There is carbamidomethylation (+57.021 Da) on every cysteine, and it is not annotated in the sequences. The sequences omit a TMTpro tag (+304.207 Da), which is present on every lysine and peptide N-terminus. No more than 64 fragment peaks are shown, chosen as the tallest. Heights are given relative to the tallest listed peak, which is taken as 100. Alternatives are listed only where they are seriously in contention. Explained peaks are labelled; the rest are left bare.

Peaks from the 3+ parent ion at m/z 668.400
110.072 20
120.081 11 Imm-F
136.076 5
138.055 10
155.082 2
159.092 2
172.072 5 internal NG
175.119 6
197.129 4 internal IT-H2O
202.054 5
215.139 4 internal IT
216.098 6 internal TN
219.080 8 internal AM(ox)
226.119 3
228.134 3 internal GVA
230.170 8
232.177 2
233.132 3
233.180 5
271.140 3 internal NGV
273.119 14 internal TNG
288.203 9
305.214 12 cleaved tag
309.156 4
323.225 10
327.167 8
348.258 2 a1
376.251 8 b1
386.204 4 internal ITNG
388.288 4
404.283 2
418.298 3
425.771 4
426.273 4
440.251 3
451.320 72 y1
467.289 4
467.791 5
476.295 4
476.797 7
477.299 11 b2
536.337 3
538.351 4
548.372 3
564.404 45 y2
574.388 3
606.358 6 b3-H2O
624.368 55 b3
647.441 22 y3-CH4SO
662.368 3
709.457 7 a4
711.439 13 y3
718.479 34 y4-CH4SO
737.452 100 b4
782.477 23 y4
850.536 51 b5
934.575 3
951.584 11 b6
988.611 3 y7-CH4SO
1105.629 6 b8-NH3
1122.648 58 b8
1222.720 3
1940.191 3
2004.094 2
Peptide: ATFIITNGVAM(ox)LK
Confidence in the match: 99%
Modifications: oxidation on M11
Molecular formula: C79[13C]14H157N17[15N]4O24S
Intensity explained: 78%
Protein: Protein unc-45 homolog B (UNC45B, A0A9F2WF69)
Taxon: Python bivittatus
Measured neutral mass: 2002.178 Da

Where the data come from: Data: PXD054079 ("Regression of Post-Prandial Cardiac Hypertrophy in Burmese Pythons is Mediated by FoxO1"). Source organism: Python bivittatus. Experimental condition: material: heart ventricle tissue; mixed: pooled feeding timepoints (TMT multiplex). Protease used: trypsin. Analysis was carried out on Q Exactive HF-X. Fragments with a clear isotope pattern were recalculated as singly charged ions.